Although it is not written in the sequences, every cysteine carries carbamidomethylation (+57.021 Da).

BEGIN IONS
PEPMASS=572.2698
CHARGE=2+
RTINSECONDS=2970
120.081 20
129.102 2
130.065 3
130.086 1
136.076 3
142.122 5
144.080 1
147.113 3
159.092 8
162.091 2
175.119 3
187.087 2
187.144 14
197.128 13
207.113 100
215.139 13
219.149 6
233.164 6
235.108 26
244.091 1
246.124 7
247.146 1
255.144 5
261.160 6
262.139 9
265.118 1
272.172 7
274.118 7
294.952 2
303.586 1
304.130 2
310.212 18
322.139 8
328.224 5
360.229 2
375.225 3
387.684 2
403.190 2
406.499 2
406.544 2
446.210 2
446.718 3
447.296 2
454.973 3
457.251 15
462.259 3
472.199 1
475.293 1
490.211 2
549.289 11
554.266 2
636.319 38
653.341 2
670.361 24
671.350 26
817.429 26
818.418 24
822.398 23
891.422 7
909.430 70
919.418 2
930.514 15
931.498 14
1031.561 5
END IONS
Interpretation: SFSWSSSLDK
How sure: 0.99
Formula: C51H74N12O18
Share of listed intensity explained: 55%
Precursor neutral mass: 1142.525 Da
Peak labels:
ion	m/z
a_2	207.113
y_8	909.430
y_6	636.319
b_2	235.108
y_7	822.398
immonium F	120.081
y_5	549.289
y_2	262.139
b_3	322.139
immonium W	159.092
int SW-CO	246.124
y_8-H2O	891.422
int SW	274.118
y_1	147.113
y_3	375.225
y_4	462.259
b_4-H2O	490.211
y_1-H2O	129.102
b_3-H2O	304.130
y_8-H2O^2	446.210
y_7-NH3^2	403.190
y_1-NH3	130.086

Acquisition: Sample organism: Homo sapiens. Digest: trypsin. Fragmentation by HCD.